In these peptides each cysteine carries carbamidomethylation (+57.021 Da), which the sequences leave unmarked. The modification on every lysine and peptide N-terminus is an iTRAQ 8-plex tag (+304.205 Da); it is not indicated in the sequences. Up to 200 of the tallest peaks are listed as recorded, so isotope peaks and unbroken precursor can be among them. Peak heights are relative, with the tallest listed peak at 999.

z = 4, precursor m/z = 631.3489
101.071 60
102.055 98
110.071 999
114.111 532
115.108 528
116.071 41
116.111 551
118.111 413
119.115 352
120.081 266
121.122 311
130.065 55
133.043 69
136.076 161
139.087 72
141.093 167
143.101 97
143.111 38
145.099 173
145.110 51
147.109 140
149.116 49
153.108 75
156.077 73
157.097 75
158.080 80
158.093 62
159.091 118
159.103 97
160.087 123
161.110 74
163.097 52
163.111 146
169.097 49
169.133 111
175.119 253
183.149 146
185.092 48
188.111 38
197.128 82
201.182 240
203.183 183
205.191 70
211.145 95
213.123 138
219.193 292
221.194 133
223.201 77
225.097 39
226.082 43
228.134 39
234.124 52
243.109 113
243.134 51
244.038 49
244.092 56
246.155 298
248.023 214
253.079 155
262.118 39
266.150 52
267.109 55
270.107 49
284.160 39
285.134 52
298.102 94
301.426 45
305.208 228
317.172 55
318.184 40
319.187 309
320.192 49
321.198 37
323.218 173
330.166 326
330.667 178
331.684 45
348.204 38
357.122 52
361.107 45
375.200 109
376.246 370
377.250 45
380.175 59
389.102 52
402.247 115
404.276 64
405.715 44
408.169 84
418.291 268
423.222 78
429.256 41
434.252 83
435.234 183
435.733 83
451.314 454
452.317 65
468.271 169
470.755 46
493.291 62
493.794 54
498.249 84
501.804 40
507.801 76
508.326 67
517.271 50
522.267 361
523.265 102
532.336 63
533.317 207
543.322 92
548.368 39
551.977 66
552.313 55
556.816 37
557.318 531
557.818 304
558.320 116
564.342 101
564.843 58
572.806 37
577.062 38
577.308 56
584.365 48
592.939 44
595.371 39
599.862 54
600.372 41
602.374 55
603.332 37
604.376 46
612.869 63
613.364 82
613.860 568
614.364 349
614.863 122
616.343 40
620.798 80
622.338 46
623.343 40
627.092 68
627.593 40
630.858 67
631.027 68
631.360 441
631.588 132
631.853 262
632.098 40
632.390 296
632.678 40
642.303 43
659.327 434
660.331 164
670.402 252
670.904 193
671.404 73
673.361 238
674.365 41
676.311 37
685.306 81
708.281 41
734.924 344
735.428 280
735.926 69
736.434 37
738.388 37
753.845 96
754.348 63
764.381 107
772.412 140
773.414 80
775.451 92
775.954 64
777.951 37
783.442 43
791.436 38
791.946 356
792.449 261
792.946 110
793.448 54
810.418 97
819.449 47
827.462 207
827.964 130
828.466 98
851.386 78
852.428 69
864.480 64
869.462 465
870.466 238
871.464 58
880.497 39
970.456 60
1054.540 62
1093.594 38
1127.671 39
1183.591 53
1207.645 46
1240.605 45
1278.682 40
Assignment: APLRDQQLIENAPLHFEAR (almost certain)
Modified residues: only the fixed ones
Error: -1.7 ppm
Bond coverage: 15 of 18
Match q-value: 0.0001
Peak assignments: 101.071 Imm-Q, 102.055 Imm-E, 110.071 Imm-H, 114.111 tag reporter, 115.108 tag reporter, 116.111 tag reporter, 118.111 tag reporter, 119.115 tag reporter, 121.122 tag reporter, 158.093 y1-NH3, 169.097 internal AP, 175.119 y1, 183.149 internal PL-CO, 211.145 internal PL, 243.134 internal IE, 244.092 internal DQ, 246.155 y2, 285.134 internal HF, 330.166 y5 2+, 330.667 y5 2+ isotope, 348.204 internal PLH, 375.200 y3, 376.246 b1, 377.250 b1 isotope, 429.256 b5 2+, 435.234 y7 2+, 435.733 y7 2+ isotope, 470.755 y8 2+, 493.291 b6 2+, 493.794 b6 2+ isotope, 522.267 y4, 557.318 b7 2+, 557.818 b7 2+ isotope, 558.320 b7 2+ 2nd isotope, 613.860 b8 2+, 614.364 b8 2+ isotope, 614.863 b8 2+ 2nd isotope, 627.092 precursor-NH3 4+, 642.303 y5-NH3, 659.327 y5, 660.331 y5 isotope, 670.402 b9 2+, 670.904 b9 2+ isotope, 671.404 b9 2+ 2nd isotope, 734.924 b10 2+, 735.428 b10 2+ isotope, 735.926 b10 2+ 2nd isotope, 736.434 b10 2+ 3rd isotope, 738.388 internal PLRDQQ, 772.412 y6, 773.414 y6 isotope, 791.946 b11 2+, 792.449 b11 2+ isotope, 792.946 b11 2+ 2nd isotope, 793.448 b11 2+ 3rd isotope, 827.462 b12 2+, 827.964 b12 2+ isotope, 828.466 b12 2+ 2nd isotope, 852.428 y7-NH3, 869.462 y7, 870.466 y7 isotope, 871.464 y7 2nd isotope, 1054.540 y9, 1183.591 y10

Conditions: Source organism: Penaeus vannamei. Protein digestion was performed with trypsin. Acquired on Q Exactive HF.